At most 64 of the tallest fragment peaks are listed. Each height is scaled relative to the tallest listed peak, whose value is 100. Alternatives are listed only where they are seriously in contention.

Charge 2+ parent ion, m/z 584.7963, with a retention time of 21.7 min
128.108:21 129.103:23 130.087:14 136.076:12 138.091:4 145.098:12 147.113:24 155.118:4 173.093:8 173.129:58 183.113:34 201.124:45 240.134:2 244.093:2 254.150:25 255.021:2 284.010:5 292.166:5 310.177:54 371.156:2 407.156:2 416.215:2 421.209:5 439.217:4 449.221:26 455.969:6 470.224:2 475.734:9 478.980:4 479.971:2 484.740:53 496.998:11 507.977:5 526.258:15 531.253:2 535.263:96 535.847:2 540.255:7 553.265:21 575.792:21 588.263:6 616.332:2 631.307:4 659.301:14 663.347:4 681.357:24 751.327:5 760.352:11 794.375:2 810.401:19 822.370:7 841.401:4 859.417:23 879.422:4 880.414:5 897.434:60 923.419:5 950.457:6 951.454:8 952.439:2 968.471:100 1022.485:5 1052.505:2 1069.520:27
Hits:
* VTASEKNEYK | 99%
Modified residues: none
Explained intensity: 86%
Backbone bonds with an ion: 9 of 9
Source protein: Gem-associated protein 6 (GEMIN6, Q8WXD5)
Position in protein: 22-31
Stretches of unproven order: none
Explained peaks:
128.108 21 n/a
129.103 23 y(1)-H2O
130.087 14 y(1)-NH3
136.076 12 Imm-Y
138.091 4 n/a
145.098 12 internal-TA-CO
147.113 24 y(1)
155.118 4 n/a
173.093 8 internal-TA
173.129 58 a(2)
183.113 34 b(2)-H2O
201.124 45 b(2)
240.134 2 n/a
244.093 2 internal-NE
254.150 25 b(3)-H2O
255.021 2 n/a
284.010 5 n/a
292.166 5 y(2)-H2O
310.177 54 y(2)
371.156 2 n/a
407.156 2 internal-NEY
416.215 2 internal-ASEK
421.209 5 y(3)-H2O
439.217 4 y(3)
449.221 26 y(7)++
455.969 6 n/a
470.224 2 b(5)-H2O
475.734 9 y(8)-H2O++
478.980 4 n/a
479.971 2 n/a
484.740 53 y(8)++
496.998 11 n/a
507.977 5 n/a
526.258 15 y(9)-H2O++
531.253 2 n/a
535.263 96 y(9)++
535.847 2 n/a
540.255 7 n/a
553.265 21 y(4)
575.792 21 precursor-H2O++
588.263 6 n/a
616.332 2 b(6)
631.307 4 n/a
659.301 14 n/a
663.347 4 y(5)-H2O
681.357 24 y(5)
751.327 5 n/a
760.352 11 n/a
794.375 2 n/a
810.401 19 y(6)
822.370 7 n/a
841.401 4 b(8)-H2O
859.417 23 b(8)
879.422 4 y(7)-H2O
880.414 5 y(7)-NH3
897.434 60 y(7)
923.419 5 n/a
950.457 6 y(8)-H2O
951.454 8 y(8)-NH3
952.439 2 n/a
968.471 100 y(8)
1022.485 5 b(9)
1052.505 2 n/a
1069.520 27 y(9)

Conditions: The sample analysed here came from Homo sapiens. Cleaved with trypsin. MS2 fragmentation method: HCD.